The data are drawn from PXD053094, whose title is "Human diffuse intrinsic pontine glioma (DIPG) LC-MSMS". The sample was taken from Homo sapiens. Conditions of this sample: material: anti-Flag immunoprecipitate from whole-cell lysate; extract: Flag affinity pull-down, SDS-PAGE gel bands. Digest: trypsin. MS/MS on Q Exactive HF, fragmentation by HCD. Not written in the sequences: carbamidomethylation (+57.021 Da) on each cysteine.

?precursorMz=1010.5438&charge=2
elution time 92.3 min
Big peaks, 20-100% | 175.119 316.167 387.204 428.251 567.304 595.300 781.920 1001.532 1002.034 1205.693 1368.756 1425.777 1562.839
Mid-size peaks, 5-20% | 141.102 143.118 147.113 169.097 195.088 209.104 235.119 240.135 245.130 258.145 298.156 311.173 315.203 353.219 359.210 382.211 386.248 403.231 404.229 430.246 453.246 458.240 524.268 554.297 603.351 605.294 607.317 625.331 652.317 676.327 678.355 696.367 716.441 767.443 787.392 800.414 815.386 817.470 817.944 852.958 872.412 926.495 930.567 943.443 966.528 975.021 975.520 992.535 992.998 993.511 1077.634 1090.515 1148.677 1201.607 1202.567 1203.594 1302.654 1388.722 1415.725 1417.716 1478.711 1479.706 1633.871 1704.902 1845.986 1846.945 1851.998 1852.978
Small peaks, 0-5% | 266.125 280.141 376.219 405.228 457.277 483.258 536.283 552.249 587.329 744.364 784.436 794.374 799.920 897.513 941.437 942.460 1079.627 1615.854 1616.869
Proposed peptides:
1. APFAAHGYGAFLTLSILDR: 99%
Modified residues: none
Elemental formula: C95H142N24O25
Share of listed intensity explained: 68%
Backbone bonds with an ion: 16 of 18
Source protein: Proteasome subunit beta type-2 (PSMB2, P49721)
Protein positions: 127-145
Species: Homo sapiens
Measured neutral mass: 2019.073 Da
Annotated peaks: 141.102 a2, 169.097 b2, 175.119 y1, 195.088 int. HG, 209.104 int. AH, 245.130 int. PF, 266.125 int. AHG, 280.141 int. AAH, 298.156 b3-H2O, 316.167 b3, 359.210 a4, 387.204 b4, 403.231 y3, 430.246 a5, 458.240 b5, 567.304 a6, 595.300 b6, 603.351 y5, 652.317 b7, 716.441 y6, 781.920 y14++, 787.392 a8, 800.414 b16-H2O++, 815.386 b8, 817.470 y7, 852.958 y16++, 872.412 b9, 926.495 y17++, 930.567 y8, 943.443 b10, 975.021 y18++, 975.520 y18++ isotope, 1001.532 p-H2O++, 1002.034 p-NH3++, 1077.634 y9, 1090.515 b11, 1148.677 y10, 1203.594 b12, 1205.693 y11, 1368.756 y12, 1417.716 b14, 1425.777 y13, 1562.839 y14, 1615.854 y15-H2O, 1616.869 y15-H2O isotope, 1633.871 y15, 1704.902 y16, 1851.998 y17